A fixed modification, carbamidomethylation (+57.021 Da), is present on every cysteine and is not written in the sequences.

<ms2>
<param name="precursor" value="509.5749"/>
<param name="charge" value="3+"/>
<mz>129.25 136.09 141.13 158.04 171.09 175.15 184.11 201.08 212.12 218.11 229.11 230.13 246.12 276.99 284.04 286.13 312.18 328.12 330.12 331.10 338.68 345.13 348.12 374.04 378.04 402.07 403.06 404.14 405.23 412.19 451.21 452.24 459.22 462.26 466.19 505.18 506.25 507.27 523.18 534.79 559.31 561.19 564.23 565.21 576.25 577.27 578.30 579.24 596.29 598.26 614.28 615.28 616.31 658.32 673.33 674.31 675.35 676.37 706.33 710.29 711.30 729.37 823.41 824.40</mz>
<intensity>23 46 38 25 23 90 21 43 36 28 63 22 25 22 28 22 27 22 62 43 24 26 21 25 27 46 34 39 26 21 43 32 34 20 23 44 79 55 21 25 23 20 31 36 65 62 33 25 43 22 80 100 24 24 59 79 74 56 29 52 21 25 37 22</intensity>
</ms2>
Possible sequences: {"NNMVNMLNHFHR": 0.99}
Elemental formula: C64H99N23O17S2 | Calculated mass: 1525.7031 Da | Error: -0.1 ppm | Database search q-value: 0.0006 | Taxon: Trichodesmium erythraeum | Residues the ladder does not order: M3-M6, H9-F10
Marked peaks:
  175.15 y1
  229.11 b2
  710.29 y5
  201.08 a2
  596.29 y4
  823.41 y6
  459.22 y3 or b4
  312.18 y2
  158.04 y1-17
  534.79 y8^2 or b9^2
  466.19 b8^2
  824.40 y6+i
  711.30 y5+i
  412.19 y6^2

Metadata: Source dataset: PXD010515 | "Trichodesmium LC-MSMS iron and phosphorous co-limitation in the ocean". Organism of origin: Trichodesmium erythraeum IMS101. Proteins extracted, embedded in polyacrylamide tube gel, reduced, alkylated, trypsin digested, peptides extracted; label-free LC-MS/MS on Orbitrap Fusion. Conditions of this sample: strain: IMS101. Protease used: trypsin. Note that the instrument was Orbitrap Fusion. Fragment tolerance: 0.5 m/z.